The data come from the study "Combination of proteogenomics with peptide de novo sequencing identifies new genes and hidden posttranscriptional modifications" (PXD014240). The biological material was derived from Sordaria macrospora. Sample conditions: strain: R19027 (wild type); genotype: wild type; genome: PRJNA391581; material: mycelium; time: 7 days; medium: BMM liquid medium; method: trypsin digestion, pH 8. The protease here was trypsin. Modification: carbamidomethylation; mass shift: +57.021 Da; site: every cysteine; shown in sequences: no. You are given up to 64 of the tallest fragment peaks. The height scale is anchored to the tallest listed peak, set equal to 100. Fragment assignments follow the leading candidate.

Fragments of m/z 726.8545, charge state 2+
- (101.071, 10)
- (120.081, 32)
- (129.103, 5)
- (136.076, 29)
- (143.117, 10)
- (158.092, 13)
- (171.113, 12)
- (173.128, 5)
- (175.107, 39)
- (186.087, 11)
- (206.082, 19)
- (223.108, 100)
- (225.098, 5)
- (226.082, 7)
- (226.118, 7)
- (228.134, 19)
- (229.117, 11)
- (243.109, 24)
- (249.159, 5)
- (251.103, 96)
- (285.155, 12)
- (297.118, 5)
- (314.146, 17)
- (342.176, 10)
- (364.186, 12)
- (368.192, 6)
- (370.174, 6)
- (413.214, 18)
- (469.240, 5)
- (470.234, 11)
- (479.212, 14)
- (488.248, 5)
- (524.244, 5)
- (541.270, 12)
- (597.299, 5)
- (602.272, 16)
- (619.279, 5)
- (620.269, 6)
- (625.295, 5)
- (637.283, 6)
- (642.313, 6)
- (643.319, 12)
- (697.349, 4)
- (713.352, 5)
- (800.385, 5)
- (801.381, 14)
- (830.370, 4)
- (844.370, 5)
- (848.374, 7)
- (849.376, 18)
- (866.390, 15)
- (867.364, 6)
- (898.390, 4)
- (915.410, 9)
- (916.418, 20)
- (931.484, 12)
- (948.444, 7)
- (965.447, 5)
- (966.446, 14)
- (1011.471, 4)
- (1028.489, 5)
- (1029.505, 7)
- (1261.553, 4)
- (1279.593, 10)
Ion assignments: y2 175.107; y5 488.248; b2 251.103; b3 364.186; b4 479.212; b6 637.283; b9 866.390; b10 965.447; y3-18 228.134; y4-18 342.176; b6-18 619.279; b9-18 848.374; b13-17 1261.553; a2 223.108; int(AV-28) 143.117; int(NA-28) 158.092; int(AV) 171.113; int(NA) 186.087; int(ID) 229.117; int(QN) 243.109; int(NAV) 285.155; int(QNA) 314.146; int(AVQN) 413.214; imm Q 101.071; imm Y 136.076
Candidate peptides:
- SYIDSATGAVQNAVG	very high, 99%
Mods: none | Elemental formula: C61H97N17O24 | Precursor mass error: +3.6 ppm | Observed mass: 1451.694 Da | Termini: one end was not made by the enzyme | Order taken from the database: S1-Y2, S5-A6, T7-A9, Q11-A13, V14-G15